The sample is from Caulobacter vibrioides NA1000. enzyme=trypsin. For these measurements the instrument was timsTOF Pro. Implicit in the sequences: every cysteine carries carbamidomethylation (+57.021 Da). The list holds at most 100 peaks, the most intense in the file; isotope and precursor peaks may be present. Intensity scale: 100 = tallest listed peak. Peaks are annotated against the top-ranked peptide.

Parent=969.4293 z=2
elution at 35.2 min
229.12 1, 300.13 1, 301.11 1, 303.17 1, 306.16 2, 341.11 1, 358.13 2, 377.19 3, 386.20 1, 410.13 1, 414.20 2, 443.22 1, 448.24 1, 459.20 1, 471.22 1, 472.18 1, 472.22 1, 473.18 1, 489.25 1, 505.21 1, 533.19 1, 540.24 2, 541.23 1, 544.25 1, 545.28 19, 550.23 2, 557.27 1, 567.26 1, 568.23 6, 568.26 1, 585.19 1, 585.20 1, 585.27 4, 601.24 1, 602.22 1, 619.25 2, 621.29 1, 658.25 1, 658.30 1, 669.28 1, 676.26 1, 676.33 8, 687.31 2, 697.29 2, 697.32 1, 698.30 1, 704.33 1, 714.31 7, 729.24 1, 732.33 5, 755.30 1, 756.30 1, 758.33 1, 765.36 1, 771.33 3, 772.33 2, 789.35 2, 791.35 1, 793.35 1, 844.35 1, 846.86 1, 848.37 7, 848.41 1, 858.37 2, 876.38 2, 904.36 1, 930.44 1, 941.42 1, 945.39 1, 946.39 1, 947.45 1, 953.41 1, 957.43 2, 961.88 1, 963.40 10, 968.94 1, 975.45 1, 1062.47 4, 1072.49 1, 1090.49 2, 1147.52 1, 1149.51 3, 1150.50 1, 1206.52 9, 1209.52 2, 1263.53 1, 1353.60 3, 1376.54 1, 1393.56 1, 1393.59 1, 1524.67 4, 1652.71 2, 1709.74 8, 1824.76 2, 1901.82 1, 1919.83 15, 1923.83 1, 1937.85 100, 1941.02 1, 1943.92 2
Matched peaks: 229.12 is b2; 300.13 is QGN internal; 301.11 is DGQ internal; 306.16 is y2; 358.13 is DGQG internal; 377.19 is y3; 386.20 is a4; 414.20 is b4; 443.22 is a5; 448.24 is y4; 471.22 is b5; 545.28 is y5; 567.26 is b6-H2O; 568.23 is b6-NH3; 568.26 is b6-H2O isotope; 585.27 is b6; 676.33 is y6; 714.31 is b7-H2O; 732.33 is b7; 771.33 is b8-H2O; 772.33 is b8-H2O isotope; 789.35 is b8; 791.35 is y7; 846.86 is y17-NH3²⁺; 848.37 is y8; 858.37 is b9-H2O; 876.38 is b9; 904.36 is y18-NH3²⁺; 945.39 is y9-H2O; 946.39 is y9-H2O isotope; 957.43 is b10-H2O; 963.40 is y9; 975.45 is b10; 1062.47 is y10; 1090.49 is b11; 1147.52 is b12; 1149.51 is y11; 1206.52 is y12; 1353.60 is y13; 1376.54 is b14-NH3; 1393.56 is b14; 1524.67 is y15; 1652.71 is y16; 1709.74 is y17; 1824.76 is y18; 1937.85 is precursor
Best candidate: IDGQGNFGSVDGDMPAAMR [secure, 99%]
Mods: none
Molecular formula: C79H124N24O29S2
Calculated monoisotopic mass: 1936.8407 Da
Error: +1.7 ppm
Intensity explained: 79%
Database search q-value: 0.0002
Protein match: DNA gyrase subunit A (gyrA, A0A0H3C8L4)
Position in protein: 112-130
Observed mass: 1936.844 Da
Termini: one end was not made by the enzyme
Stretches of unproven order: M18-R19